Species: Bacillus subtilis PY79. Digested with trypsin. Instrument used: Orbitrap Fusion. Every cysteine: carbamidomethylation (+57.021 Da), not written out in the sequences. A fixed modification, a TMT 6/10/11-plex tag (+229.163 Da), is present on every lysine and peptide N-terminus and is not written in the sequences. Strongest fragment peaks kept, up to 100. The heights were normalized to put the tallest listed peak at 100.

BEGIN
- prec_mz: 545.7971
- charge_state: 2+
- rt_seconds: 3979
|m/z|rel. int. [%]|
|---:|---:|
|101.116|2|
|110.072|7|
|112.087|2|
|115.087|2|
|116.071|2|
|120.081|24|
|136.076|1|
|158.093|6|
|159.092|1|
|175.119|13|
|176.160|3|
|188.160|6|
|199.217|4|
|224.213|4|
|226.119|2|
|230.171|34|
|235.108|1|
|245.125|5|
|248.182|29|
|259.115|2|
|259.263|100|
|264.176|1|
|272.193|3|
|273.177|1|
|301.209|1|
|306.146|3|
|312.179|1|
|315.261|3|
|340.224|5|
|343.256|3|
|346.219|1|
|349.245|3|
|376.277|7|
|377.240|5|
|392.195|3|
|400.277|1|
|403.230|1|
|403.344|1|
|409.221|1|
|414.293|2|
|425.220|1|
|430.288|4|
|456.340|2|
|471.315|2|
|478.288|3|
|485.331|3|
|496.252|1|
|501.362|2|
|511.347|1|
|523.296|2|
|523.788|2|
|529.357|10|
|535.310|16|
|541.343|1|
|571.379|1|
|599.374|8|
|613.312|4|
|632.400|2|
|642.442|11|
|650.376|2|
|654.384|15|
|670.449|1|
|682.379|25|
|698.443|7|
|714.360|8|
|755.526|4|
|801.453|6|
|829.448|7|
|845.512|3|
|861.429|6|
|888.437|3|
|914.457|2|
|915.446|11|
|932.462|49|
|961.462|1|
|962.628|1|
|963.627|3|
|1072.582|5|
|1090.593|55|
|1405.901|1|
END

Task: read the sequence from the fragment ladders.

For the precursor at m/z 545.7971 in charge state 2+, the neutral mass is 1089.580 Da.

y series (read from the C-terminus; start 19.018, water plus a proton):
y1 175.119: +156.101 = R
y3 409.221: +234.102 = a gap that may be A + Y, or F + S, or H + P (this step gives no order)
y5 613.312: +204.091 = a gap that may be F + G (this step gives no order)
y6 714.360: +101.048 = T
Remaining mass between the last y ion and MH+: 376.23 = F with the terminal +229.16

Stepping through the b ions from the N-terminus, beginning from a proton (1.007):
b1 377.240: +376.233 = F with the terminal +229.16
b2 478.288: +101.048 = T
b3 535.310: +57.022 = G
b4 682.379: +147.069 = F
b5 829.448: +147.069 = F
Mass difference, last b ion to MH+ minus H2O: 243.13 = a gap that may be R + S (this step gives no order)

Across the two ladders, b 829.448 to the complement of y 175.119: 87.03 = S

FTGFFSR, calculated mass 1089.581 Da, is the peptide that was matched.

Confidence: 0.99
Identified fragments:
| m/z | ion |
|---|---|
| 1090.59 | parent |
| 230.17 | whole tag |
| 682.38 | b(4) |
| 120.08 | immonium F |
| 535.31 | b(3) |
| 654.38 | a(4) |
| 175.12 | y(1) |
| 714.36 | y(6) |
| 829.45 | b(5) |
| 801.45 | a(5) |
| 158.09 | y(1)-NH3 |
| 377.24 | b(1) |
| 245.13 | y(2)-NH3 |
| 613.31 | y(5) |
| 392.20 | y(3)-NH3 |
| 349.25 | a(1) |
| 306.15 | int. TGF |
| 478.29 | b(2) |
| 112.09 | immonium R-NH3 |
| 409.22 | y(3) |